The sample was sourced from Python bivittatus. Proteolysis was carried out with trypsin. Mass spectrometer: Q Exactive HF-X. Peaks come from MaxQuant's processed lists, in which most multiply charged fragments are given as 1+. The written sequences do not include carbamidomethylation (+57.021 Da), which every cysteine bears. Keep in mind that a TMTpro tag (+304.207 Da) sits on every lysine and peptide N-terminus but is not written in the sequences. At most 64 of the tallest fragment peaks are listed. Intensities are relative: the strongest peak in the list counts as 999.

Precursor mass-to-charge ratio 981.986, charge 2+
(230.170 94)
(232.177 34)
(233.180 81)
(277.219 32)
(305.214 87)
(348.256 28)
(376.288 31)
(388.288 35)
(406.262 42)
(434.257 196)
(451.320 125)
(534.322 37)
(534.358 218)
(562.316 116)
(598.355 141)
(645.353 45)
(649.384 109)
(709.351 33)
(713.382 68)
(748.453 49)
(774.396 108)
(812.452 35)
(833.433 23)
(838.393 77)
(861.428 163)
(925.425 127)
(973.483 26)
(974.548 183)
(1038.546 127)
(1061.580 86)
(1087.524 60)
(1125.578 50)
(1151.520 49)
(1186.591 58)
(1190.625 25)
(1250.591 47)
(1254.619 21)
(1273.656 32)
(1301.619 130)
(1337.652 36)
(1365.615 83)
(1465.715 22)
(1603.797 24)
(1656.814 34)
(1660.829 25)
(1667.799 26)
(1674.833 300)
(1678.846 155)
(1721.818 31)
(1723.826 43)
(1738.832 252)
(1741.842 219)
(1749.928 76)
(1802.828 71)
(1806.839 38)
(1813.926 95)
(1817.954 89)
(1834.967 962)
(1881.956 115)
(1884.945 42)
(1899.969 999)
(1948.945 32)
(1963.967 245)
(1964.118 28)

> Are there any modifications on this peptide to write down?
Yes, namely oxidation on M3 and oxidation on M10.

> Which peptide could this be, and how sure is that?
EQM[+15.9949]ESPEVDM[+15.9949]K
Match probability: 0.99

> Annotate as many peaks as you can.
y2-CH4SO 534.36, b1 434.26, y6-CH4SO 974.55, b5-CH4SO 861.43, y2 598.36, b9-CH4SO 1301.62, y6 1038.55, b5 925.43, y1 451.32, b2 562.32, y3-CH4SO 649.38, b4-CH4SO 774.40, cleaved tag 305.21, y7-CH4SO 1061.58, b9 1365.62, b4 838.39, y3 713.38, b7-CH4SO 1087.52, b8-CH4SO 1186.59, y7 1125.58, y4-CH4SO 748.45, b7 1151.52, b8 1250.59, b3-CH4SO 645.35, a1 406.26, a2 534.32, y9-CH4SO 1337.65, y4 812.45, b3 709.35, y8-CH4SO 1190.63, y10-CH4SO 1465.72, y8 1254.62

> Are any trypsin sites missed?
There are none.

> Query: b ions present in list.
b1, b2, b3, b4, b5, b7, b8 and b9.

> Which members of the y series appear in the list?
y1, y2, y3, y4, y6, y7 and y8.